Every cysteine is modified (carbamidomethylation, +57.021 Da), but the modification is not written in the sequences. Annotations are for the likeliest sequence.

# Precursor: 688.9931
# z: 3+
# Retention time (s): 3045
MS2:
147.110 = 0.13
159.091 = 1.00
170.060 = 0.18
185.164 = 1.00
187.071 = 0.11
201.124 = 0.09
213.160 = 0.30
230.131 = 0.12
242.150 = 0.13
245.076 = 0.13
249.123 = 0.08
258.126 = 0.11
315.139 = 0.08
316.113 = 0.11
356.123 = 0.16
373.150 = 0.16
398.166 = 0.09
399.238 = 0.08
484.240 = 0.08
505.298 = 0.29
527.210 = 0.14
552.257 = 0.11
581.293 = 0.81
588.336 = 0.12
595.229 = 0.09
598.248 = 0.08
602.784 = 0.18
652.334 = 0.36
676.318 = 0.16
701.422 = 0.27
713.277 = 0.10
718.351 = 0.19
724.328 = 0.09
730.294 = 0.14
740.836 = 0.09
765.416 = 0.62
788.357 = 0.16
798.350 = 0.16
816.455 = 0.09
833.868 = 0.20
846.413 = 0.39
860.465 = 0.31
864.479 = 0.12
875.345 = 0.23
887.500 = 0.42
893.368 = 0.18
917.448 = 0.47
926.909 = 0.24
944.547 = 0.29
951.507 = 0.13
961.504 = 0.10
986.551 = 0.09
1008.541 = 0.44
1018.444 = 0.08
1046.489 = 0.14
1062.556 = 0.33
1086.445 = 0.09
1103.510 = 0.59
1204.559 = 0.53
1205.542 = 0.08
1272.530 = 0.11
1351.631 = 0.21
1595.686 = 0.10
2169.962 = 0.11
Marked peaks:
  147.110 y1
  484.240 y4
  581.293 y5
  718.351 y6
  846.413 y8
  917.448 y9
  1046.489 y10
  1103.510 y11
  552.257 y11^2+
  1204.559 y12
  602.784 y12^2+
  1351.631 y13
  676.318 y13^2+
  740.836 y14^2+
  1595.686 y15
  798.350 y15^2+
  833.868 y16^2+
  926.909 y17^2+
  213.160 b2
  399.238 b3
  185.164 a2
  245.076 int DE
  249.123 int FT
  316.113 int ADE
  373.150 int WAD
  159.091 Imm-W
First choice: VIWADEFTGEAGAHPSYSK, very strong
Modifications: none; Intensity explained: 53%; Bond coverage: 14 of 18; Protein: GH16 domain-containing protein (SMACR_07656, A0A8S9A0U4); Protein positions: 186-204; Precursor neutral mass: 2063.957 Da
Probably mixed in: EGTQEANYYGSVIM[Oxidation]GSTIK/3 at m/z 688.66, with b2 187.071, y5 505.298, y6 652.334, y7 765.416, b8 893.368, y10 1008.541

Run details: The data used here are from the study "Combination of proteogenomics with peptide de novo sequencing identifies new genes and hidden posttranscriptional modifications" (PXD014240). Sample from Sordaria macrospora. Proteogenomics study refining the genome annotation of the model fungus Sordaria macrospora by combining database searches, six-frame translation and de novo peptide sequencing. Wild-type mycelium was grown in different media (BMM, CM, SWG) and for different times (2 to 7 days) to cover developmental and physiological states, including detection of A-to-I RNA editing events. Recorded for this sample: strain: R19027 (wild type); genotype: wild type; genome: PRJNA391581; material: mycelium; time: 7 days; medium: BMM liquid medium; method: trypsin digestion, pH 8. Proteins were cut into peptides with trypsin.